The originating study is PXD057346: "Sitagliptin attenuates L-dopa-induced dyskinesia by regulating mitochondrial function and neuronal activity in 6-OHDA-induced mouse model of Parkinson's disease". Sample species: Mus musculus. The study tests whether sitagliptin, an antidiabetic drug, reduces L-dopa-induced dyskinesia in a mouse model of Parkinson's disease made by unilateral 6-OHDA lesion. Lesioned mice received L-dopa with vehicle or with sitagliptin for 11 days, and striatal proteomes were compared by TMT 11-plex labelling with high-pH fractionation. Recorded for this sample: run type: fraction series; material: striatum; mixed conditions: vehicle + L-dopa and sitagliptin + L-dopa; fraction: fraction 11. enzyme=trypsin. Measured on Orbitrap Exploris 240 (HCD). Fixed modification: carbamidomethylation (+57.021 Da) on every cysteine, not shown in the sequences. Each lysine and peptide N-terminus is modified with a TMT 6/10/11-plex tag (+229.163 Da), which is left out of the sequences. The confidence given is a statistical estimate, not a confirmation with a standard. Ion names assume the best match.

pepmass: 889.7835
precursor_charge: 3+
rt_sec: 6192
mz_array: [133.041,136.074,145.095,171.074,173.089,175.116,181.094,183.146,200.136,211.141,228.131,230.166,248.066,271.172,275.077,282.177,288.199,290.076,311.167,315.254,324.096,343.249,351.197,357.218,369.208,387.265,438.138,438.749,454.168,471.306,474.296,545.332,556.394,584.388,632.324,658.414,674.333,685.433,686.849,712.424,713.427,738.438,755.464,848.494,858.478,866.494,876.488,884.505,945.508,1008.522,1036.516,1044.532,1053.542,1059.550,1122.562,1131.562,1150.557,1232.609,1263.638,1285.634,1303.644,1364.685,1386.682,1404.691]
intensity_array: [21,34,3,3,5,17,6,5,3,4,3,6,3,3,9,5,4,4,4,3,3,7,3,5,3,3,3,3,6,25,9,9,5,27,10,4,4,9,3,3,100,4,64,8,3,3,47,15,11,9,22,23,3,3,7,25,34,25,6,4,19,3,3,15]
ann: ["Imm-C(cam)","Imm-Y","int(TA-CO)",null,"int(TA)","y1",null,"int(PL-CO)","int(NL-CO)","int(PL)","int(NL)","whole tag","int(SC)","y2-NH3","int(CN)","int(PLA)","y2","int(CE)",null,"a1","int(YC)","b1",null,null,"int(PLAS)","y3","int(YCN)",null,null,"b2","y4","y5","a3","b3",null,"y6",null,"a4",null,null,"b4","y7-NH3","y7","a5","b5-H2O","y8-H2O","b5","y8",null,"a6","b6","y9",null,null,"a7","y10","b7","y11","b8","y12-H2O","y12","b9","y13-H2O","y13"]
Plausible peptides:
#1 LQLEYCNLTATSCEPLASVLR (high, 99%)
Modifications: only the fixed ones
Chemical formula: C112[13C]4H192N29[15N]O37S2
Mass error: -12.1 ppm
Matched intensity: 91%
Protein: Ribonuclease inhibitor (Rnh1, Q91VI7)
Taxon: Mus musculus
Observed mass: 2666.329 Da